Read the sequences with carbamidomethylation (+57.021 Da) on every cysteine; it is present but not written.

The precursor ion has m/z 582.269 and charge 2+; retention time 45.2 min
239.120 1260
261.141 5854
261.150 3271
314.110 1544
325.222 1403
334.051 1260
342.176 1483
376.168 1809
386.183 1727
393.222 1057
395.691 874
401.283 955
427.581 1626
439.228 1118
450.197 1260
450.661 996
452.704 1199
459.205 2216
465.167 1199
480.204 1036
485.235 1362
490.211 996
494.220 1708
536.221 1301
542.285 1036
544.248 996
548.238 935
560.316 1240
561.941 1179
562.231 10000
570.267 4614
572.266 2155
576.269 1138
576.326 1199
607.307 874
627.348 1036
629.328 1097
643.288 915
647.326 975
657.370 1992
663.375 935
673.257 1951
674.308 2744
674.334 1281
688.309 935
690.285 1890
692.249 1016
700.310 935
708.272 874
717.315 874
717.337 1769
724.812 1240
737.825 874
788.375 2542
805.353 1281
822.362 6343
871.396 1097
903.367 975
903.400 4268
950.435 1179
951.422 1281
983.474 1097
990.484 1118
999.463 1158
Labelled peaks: 261.14 [y2] | 376.17 [y3] | 822.36 [y7] | 950.44 [y8] | 342.18 [b3] | 439.23 [b4] | 570.27 [b5] | 717.34 [b6] | 788.38 [b7] | 903.40 [b8] | 576.27 [y5-H2O] | 700.31 [b6-NH3] | 999.46 [b9-NH3] | 562.23 [internal PMFAD]
Proposed peptides:
  NVQPMFADLE, very strong, 99%
Elemental formula: C51H78N12O17S
Intensity explained: 40%
Source protein: Amidophosphoribosyltransferase (purF, A0A0H3C8U0)
Location: 111-120
Order taken from the database: N1-V2, L9-E10

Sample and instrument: The biological source of the sample is Caulobacter vibrioides NA1000. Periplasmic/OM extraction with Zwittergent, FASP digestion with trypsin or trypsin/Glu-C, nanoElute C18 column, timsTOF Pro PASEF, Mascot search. Sample details: strain: NA1000; medium: PYE. Proteins were subjected to digestion with trypsin. MS used: timsTOF Pro.